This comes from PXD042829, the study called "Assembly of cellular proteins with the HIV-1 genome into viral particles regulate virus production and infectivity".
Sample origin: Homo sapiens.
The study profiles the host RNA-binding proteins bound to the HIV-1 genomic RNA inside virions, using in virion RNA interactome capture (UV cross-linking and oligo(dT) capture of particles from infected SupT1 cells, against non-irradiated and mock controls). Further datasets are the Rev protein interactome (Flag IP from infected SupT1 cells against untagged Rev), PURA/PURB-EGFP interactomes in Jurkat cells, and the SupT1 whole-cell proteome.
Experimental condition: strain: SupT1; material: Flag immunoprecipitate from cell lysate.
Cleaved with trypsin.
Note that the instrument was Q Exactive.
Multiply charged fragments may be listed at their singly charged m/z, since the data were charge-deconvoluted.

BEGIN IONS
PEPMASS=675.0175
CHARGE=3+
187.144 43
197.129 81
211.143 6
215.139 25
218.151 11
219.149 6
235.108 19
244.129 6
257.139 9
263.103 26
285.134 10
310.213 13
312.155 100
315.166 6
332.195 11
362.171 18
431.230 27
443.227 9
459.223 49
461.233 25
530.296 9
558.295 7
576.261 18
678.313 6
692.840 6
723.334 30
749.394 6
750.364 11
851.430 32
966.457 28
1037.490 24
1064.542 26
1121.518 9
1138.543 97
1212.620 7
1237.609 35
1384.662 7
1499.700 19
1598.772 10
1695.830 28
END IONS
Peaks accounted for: 187.144: a2 | 197.129: b2-H2O | 211.143: int LP | 215.139: b2 | 218.151: y2 | 235.108: int DF-CO | 244.129: int DK | 263.103: int DF | 310.213: b3-H2O | 312.155: int PVD | 315.166: y3-NH3 | 332.195: y3 | 362.171: y6²⁺ | 443.227: y4-H2O | 459.223: int PVDF | 461.233: y4 | 558.295: int PVDFV | 576.261: y5 | 692.840: y12²⁺ | 723.334: y6 | 750.364: y13²⁺ | 851.430: y7 | 966.457: y8 | 1037.490: y9 | 1121.518: y10-NH3 | 1138.543: y10 | 1237.609: y11 | 1384.662: y12 | 1499.700: y13 | 1598.772: y14 | 1695.830: y15
Match: ITLPVDFVTADKFDENAK
Estimated confidence: secure, 99%
Mass error: -0.1 ppm
Explained intensity: 88%
Cleavages seen: 15 of 17
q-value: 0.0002
From protein: Phosphoglycerate kinase 1 (PGK1, P00558)
Species: Homo sapiens
Neutral mass: 2022.031 Da
Order not fixed by the main ion series: I1-T2, A17-K18